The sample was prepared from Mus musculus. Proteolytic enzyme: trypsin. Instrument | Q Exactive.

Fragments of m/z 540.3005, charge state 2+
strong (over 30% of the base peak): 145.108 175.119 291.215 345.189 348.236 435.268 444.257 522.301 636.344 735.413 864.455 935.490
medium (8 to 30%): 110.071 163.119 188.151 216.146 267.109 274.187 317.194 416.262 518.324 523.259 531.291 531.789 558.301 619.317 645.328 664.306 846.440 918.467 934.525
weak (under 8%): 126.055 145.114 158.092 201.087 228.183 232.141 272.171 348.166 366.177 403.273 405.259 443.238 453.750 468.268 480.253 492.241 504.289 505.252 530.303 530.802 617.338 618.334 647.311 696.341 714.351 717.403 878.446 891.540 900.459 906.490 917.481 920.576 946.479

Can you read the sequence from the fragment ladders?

The neutral mass calculated from the precursor m/z 540.3005 and charge 2+ is 1078.586 Da.

y ions: C-terminus first, starting mass water plus a proton (19.018):
y1 291.215: +272.197 = K(+144.10)
y2 348.236: +57.021 = G
y3 435.268: +87.032 = S
y4 522.301: +87.033 = S
y5 636.344: +114.043 = N
y6 735.413: +99.069 = V
y7 864.455: +129.042 = E
Final y -> MH+: 215.14 = A with the terminal +144.10

b series, N-terminal end first, starting from the mass of a proton (1.007):
b1 216.146: +215.139 = A with the terminal +144.10
b2 345.189: +129.043 = E
b3 444.257: +99.068 = V
b4 558.301: +114.044 = N
b5 645.328: +87.027 = S
Between the last b ion and the whole peptide (MH+ - H2O): 416.26 = a gap, not read here

Answer: the peptide is [iTRAQ4plex]-AEVNSSGK[iTRAQ4plex], with calculated mass 1078.586 Da.

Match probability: 99%
Explained peaks: y(1) 291.215; y(2) 348.236; y(3) 435.268; y(4) 522.301; y(5) 636.344; y(6) 735.413; y(7) 864.455; b(1) 216.146; b(2) 345.189; b(3) 444.257; b(4) 558.301; b(5) 645.328; y(1)-NH3 274.187; y(4)-H2O 504.289; y(5)-H2O 618.334; y(5)-NH3 619.317; y(6)-H2O 717.403; y(7)-H2O 846.440; b(6)-H2O 714.351; a(1) 188.151; a(2) 317.194; a(3) 416.262; a(4) 530.303; a(5) 617.338; p-H2O++ 531.291; p-NH3++ 531.789; intact tag 145.108